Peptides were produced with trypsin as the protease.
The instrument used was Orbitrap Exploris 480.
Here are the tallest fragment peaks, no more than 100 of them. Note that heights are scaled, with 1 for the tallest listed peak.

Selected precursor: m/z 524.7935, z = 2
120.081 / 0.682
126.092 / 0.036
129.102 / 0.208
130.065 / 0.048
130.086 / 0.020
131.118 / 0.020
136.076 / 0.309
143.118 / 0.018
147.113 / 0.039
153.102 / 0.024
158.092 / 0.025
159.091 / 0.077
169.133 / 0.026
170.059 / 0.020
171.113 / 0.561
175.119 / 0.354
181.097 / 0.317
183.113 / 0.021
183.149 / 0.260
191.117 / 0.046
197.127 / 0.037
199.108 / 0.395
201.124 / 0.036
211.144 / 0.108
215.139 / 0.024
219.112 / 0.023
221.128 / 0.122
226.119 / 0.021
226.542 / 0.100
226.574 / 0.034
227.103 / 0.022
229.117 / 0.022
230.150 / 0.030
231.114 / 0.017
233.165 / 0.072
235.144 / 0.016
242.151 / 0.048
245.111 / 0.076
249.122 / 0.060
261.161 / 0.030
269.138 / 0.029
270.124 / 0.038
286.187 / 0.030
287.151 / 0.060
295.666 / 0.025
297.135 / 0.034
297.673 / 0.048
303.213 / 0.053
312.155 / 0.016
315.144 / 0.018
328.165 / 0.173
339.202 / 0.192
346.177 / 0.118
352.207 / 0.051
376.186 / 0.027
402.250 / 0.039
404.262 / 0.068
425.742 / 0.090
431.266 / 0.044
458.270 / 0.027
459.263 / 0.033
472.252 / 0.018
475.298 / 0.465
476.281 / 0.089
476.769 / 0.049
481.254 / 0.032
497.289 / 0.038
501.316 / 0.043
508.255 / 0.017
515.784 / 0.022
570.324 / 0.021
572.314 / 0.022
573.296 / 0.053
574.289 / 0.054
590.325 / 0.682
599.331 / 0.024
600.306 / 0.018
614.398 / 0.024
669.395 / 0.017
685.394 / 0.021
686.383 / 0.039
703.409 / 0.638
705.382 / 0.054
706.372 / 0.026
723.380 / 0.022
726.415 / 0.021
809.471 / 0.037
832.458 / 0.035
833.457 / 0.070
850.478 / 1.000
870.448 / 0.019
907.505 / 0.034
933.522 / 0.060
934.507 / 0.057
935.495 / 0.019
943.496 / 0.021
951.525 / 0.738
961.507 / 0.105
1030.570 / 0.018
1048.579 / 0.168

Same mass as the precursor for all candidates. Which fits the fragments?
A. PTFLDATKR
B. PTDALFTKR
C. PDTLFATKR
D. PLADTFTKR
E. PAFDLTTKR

A, sequence PTFLDATKR. Matched fragment ions of the b and y series: 15 for A, 7 for B, 6 for C, 5 for D and 4 for E.

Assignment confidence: 99%
Labelled peaks:
850.478: y7
951.525: y8
590.325: y5
120.081: Imm-F
703.409: y6
171.113: a2
475.298: y4
199.108: b2
175.119: y1
181.097: b2-H2O
328.165: b3-H2O
1048.579: precursor
221.128: internal-TF-CO
346.177: b3
425.742: y7++
233.165: internal-FL-CO
833.457: y7-NH3
404.262: y3
933.522: y8-H2O
249.122: internal-TF
287.151: y5-NH3++
934.507: y8-NH3
574.289: b5
303.213: y2
573.296: y5-NH3
352.207: y6++
431.266: a4
686.383: y6-NH3
201.124: internal-LD-CO
459.263: b4
230.150: internal-TK
286.187: y2-NH3
261.161: internal-FL
376.186: internal-FLD
458.270: y4-NH3
158.092: y1-NH3
295.666: y5++
572.314: y5-H2O
229.117: internal-LD
515.784: precursor-H2O++
685.394: y6-H2O
231.114: internal-TF-H2O